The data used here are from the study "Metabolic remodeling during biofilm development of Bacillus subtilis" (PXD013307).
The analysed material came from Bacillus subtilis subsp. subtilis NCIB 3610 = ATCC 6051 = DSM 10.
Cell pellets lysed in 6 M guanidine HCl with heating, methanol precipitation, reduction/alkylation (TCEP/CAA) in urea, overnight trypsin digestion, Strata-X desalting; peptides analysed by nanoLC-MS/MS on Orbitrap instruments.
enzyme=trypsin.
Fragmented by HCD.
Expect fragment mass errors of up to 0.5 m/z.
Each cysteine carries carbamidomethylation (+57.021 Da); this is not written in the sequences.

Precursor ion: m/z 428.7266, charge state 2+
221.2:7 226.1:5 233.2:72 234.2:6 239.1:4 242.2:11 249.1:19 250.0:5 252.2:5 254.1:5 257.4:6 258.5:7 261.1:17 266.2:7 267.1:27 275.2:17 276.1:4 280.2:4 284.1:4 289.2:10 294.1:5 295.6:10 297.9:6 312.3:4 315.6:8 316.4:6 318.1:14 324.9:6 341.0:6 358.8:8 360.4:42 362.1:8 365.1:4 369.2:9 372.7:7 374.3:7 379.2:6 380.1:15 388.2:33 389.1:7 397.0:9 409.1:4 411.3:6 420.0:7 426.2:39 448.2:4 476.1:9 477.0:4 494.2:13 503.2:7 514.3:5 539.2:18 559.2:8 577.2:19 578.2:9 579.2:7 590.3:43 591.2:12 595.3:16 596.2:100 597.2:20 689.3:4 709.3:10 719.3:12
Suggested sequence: M(+15.99)IGLGGHR
P(correct): 99%
Alternatives: n/a
Modified residues: oxidation on M1; Precursor error: +0.2 ppm; Explained intensity: 37%; Cleavages seen: 5 of 7; Protein's organism: Bacillus subtilis
Fragment assignments:
233.2	a2
261.1	b2
294.1	y2-H2O
318.1	b3
369.2	y3
409.1	y4-NH3
426.2	y4
539.2	y5
596.2	y6
597.2	y6 iso1
709.3	y7